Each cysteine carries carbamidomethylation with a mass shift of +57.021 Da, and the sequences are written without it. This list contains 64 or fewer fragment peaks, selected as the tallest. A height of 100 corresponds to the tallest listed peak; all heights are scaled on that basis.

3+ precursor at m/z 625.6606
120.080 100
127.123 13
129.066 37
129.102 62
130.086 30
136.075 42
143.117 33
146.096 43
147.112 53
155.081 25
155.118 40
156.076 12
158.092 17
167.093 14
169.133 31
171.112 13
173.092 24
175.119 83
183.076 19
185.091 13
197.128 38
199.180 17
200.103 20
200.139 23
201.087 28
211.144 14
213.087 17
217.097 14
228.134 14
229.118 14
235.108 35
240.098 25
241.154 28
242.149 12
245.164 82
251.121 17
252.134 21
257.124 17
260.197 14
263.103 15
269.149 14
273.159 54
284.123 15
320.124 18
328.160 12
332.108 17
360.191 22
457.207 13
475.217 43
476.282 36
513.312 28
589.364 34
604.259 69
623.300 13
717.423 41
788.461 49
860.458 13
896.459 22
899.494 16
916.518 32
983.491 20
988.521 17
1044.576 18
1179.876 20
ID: (+26)-VFSDEVQQQAQLSTIR
Match confidence: 90%
Alternatives: nothing close
Theoretical neutral mass: 1873.9534 Da
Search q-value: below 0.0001
From protein: Eukaryotic translation initiation factor 3 subunit L (EIF3L, Q9Y262)
Measured neutral mass: 1873.960 Da
Fragment matches: 175.119: y1 | 476.282: y4 | 589.364: y5 | 717.423: y6 | 788.461: y7 | 916.518: y8 | 1044.576: y9 | 273.159: b2 | 360.191: b3 | 475.217: b4 | 604.259: b5 | 158.092: y1-NH3 | 899.494: y8-NH3 | 457.207: b4-H2O | 245.164: a2 | 328.160: int(QQA) | 332.108: int(SDE) | 120.080: F immonium

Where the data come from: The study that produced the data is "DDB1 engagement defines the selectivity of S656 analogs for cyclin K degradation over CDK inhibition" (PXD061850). Organism of origin: Homo sapiens. The peptides come from proteins digested with trypsin. Peptides were fragmented with HCD and the spectra were recorded on Q Exactive HF.